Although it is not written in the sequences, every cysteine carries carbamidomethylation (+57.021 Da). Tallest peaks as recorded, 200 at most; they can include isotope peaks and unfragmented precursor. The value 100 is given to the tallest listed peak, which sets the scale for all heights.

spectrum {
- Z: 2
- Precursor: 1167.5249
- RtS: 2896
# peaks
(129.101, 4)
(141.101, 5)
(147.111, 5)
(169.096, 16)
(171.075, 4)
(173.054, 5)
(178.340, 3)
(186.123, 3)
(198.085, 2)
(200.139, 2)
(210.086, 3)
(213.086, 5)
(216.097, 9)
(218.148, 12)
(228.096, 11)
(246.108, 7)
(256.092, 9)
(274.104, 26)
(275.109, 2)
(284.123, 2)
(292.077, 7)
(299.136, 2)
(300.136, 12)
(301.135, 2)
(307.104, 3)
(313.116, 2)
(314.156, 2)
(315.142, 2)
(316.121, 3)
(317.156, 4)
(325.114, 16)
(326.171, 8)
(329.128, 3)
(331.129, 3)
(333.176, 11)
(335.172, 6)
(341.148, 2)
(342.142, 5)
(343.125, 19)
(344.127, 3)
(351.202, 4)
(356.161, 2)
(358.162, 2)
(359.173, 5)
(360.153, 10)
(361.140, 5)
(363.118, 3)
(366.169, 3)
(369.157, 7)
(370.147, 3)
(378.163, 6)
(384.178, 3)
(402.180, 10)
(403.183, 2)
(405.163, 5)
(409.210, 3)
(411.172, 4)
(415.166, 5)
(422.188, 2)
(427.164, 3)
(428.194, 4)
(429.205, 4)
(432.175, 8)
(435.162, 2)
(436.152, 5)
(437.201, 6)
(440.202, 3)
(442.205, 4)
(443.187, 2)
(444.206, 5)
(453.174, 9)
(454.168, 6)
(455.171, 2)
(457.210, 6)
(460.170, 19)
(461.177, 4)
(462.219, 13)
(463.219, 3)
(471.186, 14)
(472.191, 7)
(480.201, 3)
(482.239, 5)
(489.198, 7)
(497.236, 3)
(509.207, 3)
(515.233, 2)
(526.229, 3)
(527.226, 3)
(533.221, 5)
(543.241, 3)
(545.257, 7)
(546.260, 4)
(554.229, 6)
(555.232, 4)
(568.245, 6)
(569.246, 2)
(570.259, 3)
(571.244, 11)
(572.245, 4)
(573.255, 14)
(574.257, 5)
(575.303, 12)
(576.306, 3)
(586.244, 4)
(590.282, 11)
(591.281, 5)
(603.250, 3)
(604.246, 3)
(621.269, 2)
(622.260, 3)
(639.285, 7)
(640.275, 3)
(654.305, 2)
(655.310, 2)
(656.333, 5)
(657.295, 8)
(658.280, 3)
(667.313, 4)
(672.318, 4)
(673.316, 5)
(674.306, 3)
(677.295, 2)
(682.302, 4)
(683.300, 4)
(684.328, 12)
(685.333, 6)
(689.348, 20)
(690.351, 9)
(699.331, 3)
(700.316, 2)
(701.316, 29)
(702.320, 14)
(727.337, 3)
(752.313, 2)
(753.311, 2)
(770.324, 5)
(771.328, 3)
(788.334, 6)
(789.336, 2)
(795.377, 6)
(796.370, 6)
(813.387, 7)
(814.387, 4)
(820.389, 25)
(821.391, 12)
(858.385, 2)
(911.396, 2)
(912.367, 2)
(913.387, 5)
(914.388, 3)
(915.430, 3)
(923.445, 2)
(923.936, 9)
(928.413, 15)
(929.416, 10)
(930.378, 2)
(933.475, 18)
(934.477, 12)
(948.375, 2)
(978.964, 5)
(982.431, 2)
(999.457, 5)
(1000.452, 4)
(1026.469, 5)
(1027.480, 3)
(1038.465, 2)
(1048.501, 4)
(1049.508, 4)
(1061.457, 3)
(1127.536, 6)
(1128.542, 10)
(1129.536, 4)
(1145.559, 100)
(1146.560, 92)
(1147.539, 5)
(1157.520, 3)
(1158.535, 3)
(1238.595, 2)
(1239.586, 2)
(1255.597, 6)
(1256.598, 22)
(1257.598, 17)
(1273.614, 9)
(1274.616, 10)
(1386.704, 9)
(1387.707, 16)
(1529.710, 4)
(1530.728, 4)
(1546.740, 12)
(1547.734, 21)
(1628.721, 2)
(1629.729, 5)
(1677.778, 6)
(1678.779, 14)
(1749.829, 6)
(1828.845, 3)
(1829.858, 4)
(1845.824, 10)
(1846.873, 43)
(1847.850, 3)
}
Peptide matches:
  DGTSQPAMCLQPDIMNLEDAK | 0.99
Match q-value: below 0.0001 | Order not fixed by the main ion series: D1-G2
Annotation: 1145.56 -> y10, 1146.56 -> y10+i, 701.32 -> internal-PAMCLQ, 274.10 -> b3, 820.39 -> y7, 1256.60 -> y11-17, 1547.73 -> y13+i, 689.35 -> y6, 343.13 -> b4-18, 460.17 -> internal-PAMC, 933.48 -> y8, 1257.60 -> y11-17+i, 573.26 -> internal-PAMCL, 471.19 -> b5-18, 702.32 -> internal-PAMCLQ+i, 462.22 -> y4, 300.14 -> internal-PAM, 934.48 -> y8+i, 575.30 -> y5, 1546.74 -> y13, 218.15 -> y2, 821.39 -> y7+i, 333.18 -> y3, 1845.82 -> y16, 1128.54 -> y10-17, 1274.62 -> y11+i, 402.18 -> internal-CLQ, 256.09 -> b3-18, 216.10 -> internal-SQ, 1386.70 -> y12, 1273.61 -> y11, 690.35 -> y6+i, 657.30 -> b7, 326.17 -> internal-PDI, 292.08 -> internal-MC, 489.20 -> b5, 246.11 -> a3, 472.19 -> b5-18+i, 639.29 -> b7-18, 1255.60 -> y11-18, 568.25 -> b6-18, 1127.54 -> y10-18, 1677.78 -> y14, 457.21 -> internal-PDIM, 788.33 -> b8, 213.09 -> internal-PD, 361.14 -> b4, 173.05 -> b2, 978.96 -> y17-17^2, 444.21 -> y4-18, 533.22 -> internal-MCLQ, 405.16 -> internal-MCL, 770.32 -> b8-18, 147.11 -> y1, 574.26 -> internal-PAMCL+i, 359.17 -> internal-IMN, 461.18 -> internal-PAMC+i, 1129.54 -> y10-17+i, 1829.86 -> y16-17+i, 1048.50 -> y9, 672.32 -> y6-17, 428.19 -> internal-QPAM, 586.24 -> b6, 1049.51 -> y9+i, 1529.71 -> y13-17, 576.31 -> y5+i, 363.12 -> internal-AMC, 1828.85 -> y16-17, 463.22 -> y4+i, 771.33 -> b8-18+i, 344.13 -> b4-18+i, 1061.46 -> b10, 1158.54 -> precursor-18^2, 923.45 -> y16^2, 789.34 -> b8+i, 403.18 -> internal-CLQ+i, 569.25 -> b6-18+i, 341.15 -> internal-QPD, 358.16 -> internal-LED, 948.38 -> b9, 275.11 -> b3+i, 200.14 -> y2-18

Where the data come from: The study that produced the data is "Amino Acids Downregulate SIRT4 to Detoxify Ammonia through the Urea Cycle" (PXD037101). The material is from Mus musculus. Recorded for this sample: material: liver; extract: carbamyl-lysine peptide immunoenrichment. The sample was digested using trypsin. Recorded with HCD fragmentation (instrument: Orbitrap Fusion Lumos).